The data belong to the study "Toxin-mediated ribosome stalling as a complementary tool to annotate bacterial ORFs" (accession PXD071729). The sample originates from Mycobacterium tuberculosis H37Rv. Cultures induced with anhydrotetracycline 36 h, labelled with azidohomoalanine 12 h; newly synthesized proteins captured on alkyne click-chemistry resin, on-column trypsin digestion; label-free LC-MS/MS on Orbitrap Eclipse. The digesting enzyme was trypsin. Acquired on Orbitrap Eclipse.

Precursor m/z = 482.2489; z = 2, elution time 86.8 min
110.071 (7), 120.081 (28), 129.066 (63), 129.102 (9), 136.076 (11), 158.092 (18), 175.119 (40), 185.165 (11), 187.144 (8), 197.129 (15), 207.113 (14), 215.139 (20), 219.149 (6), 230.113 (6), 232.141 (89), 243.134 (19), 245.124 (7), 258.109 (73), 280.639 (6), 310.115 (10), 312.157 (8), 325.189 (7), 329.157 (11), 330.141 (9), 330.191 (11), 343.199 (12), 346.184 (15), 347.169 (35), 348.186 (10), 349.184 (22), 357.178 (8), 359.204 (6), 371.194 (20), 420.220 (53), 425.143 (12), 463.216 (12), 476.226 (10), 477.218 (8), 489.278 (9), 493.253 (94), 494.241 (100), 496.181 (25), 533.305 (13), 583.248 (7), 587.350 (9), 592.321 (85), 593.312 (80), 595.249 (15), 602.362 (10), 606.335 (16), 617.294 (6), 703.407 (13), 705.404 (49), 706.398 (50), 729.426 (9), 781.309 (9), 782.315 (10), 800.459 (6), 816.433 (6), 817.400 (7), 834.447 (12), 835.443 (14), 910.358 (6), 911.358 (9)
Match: EGAIAFAER (prob. 98%)
Modified residues: none; Molecular formula: C42H66N12O14; Monoisotopic mass: 962.4821 Da; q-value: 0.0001; Taxon: Mycobacterium tuberculosis; Neutral mass: 962.483 Da; Residues whose order the peaks leave open: G2-A3, A5-E8
Matched peaks: 120.081 [immonium F]; 158.092 [y1-NH3]; 175.119 [y1]; 230.113 [a3]; 258.109 [b3]; 343.199 [a4]; 371.194 [b4]; 593.312 [y5]; 816.433 [y8-H2O]; 834.447 [y8]
Probable second peptide in the scan: DGHDAVADEIASSR, charge 3, m/z 481.56; its peaks: 310.115 [b3]; 349.184 [y3]; 420.220 [y4]; 425.143 [b4]; 496.181 [b5]; 533.305 [y5]; 595.249 [b6]; 781.309 [b8]; 910.358 [b9]